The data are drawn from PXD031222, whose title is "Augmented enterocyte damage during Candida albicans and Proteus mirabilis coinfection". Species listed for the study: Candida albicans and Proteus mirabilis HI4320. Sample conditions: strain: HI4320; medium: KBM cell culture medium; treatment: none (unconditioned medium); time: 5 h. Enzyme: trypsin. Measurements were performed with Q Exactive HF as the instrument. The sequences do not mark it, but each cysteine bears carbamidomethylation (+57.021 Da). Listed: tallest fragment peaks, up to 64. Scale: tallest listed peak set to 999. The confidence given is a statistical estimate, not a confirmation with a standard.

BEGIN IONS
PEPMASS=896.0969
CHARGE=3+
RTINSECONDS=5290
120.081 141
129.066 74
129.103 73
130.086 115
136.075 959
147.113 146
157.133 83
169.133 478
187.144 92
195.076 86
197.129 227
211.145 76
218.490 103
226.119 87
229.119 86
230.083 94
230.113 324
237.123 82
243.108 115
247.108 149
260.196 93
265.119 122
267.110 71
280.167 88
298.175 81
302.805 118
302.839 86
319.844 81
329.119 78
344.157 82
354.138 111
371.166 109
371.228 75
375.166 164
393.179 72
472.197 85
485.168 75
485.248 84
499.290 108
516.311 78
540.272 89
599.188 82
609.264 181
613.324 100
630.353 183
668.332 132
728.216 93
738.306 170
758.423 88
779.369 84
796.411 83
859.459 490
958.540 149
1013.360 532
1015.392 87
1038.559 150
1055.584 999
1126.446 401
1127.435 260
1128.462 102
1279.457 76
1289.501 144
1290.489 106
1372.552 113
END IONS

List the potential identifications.
#1 ADVEGHECDIYTQLPVTQNQQLK (prob. 99%)

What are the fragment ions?
y1-H2O: 129.10
y1-NH3: 130.09
imm. Y: 136.08
y1: 147.11
int. PV-CO: 169.13
int. PV: 197.13
int. LP: 211.15
int. VE: 229.12
int. TQ: 230.11
int. YT-CO: 237.12
int. QN: 243.11
int. YT-H2O: 247.11
y2: 260.20
int. YT: 265.12
int. HE: 267.11
int. PVT-H2O: 280.17
int. PVT: 298.18
int. TQN: 344.16
int. QNQ: 371.17
y3-NH3: 371.23
int. YTQ-H2O: 375.17
int. YTQ: 393.18
b5: 472.20
y4-NH3: 499.29
y4: 516.31
b6: 609.26
y5-NH3: 613.32
y5: 630.35
int. PVTQNQ: 668.33
b7: 738.31
y6: 758.42
y7: 859.46
y8: 958.54
b9: 1013.36
y9-NH3: 1038.56
y9: 1055.58
b10: 1126.45
b11: 1289.50
b12-H2O: 1372.55

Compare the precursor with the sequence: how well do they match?
Since the calculated m/z is 896.0974, the error works out to -0.6 ppm.

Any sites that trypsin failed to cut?
None.

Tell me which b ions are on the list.
b5, b6, b7, b9, b10 and b11.

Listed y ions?
y1, y2, y4, y5, y6, y7, y8 and y9.